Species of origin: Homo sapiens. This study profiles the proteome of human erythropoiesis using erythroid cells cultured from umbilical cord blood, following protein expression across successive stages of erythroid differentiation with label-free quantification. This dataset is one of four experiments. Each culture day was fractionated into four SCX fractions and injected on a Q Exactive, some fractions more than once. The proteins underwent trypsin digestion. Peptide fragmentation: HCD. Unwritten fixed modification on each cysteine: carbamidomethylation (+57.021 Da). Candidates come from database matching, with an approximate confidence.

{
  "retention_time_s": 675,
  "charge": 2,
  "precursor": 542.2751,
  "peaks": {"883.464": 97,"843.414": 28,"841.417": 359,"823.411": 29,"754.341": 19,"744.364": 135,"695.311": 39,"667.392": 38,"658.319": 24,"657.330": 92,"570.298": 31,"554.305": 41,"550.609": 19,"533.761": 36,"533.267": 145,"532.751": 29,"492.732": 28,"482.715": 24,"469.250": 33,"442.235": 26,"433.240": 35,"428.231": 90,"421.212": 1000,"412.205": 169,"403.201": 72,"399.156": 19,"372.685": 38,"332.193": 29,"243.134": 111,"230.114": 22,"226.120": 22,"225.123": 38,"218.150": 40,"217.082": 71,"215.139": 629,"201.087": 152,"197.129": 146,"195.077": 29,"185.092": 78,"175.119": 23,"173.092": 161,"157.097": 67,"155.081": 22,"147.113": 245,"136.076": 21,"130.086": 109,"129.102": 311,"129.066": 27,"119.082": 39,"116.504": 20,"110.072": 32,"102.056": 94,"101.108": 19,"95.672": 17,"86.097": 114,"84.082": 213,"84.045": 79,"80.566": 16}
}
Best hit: ELPSSHTNAK
Match probability: 99%
Molecular formula: C45H74N14O17 | Bond coverage: 8 of 9 | Species: Homo sapiens | Order not fixed by the main ion series: E1-L2
Fragment matches: imm(E-H2O) 84.045 | imm(K-NH3) 84.082 | imm(L/I) 86.097 | imm(K) 101.108 | a1 102.056 | imm(H) 110.072 | y1-H2O 129.102 | y1-NH3 130.086 | y1 147.113 | internal PS-CO 157.097 | internal PS 185.092 | a2 215.139 | y2 218.150 | b2-H2O 225.123 | b2 243.134 | y3 332.193 | y7++ 372.685 | y8-H2O++ 412.205 | y8++ 421.212 | y4 433.240 | precursor-H2O++ 533.267 | precursor-NH3++ 533.761 | y5 570.298 | y6 657.330 | y7 744.364 | y8-H2O 823.411 | y8 841.417